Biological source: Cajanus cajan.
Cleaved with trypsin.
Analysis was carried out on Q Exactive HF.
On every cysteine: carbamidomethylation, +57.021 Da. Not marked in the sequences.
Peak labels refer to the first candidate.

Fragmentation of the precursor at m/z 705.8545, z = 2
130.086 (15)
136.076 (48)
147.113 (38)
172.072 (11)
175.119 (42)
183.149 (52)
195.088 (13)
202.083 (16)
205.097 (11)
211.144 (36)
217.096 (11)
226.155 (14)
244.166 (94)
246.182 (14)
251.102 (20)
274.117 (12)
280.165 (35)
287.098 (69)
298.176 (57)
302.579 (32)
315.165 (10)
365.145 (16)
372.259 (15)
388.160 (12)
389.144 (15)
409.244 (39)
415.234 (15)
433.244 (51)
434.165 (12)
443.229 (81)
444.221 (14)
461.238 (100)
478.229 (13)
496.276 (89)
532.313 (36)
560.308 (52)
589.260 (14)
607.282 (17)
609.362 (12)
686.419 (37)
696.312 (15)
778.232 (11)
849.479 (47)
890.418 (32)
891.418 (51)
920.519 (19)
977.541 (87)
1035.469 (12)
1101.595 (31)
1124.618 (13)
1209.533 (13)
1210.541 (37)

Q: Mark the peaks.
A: 130.086: y1-NH3, 136.076: Y immonium, 147.113: y1, 172.072: b3, 226.155: y2-H2O, 244.166: y2, 287.098: b4, 315.165: internal-SNL, 365.145: internal-YSN, 372.259: y3, 434.165: b5, 478.229: internal-YSNL, 686.419: y6, 849.479: y7, 920.519: y8, 977.541: y9, 1124.618: y10

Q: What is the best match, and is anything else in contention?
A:
1. GGGDFGAYSNLKPK	near certain

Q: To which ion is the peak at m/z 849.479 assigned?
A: You are looking at y7 at m/z 849.479, which corresponds to the last 7 residues (YSNLKPK), charge 1+.

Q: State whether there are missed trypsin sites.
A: None present.

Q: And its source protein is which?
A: galactinol--sucrose galactosyltransferase (KK1_017352, A0A151T700), residues 659 to 672.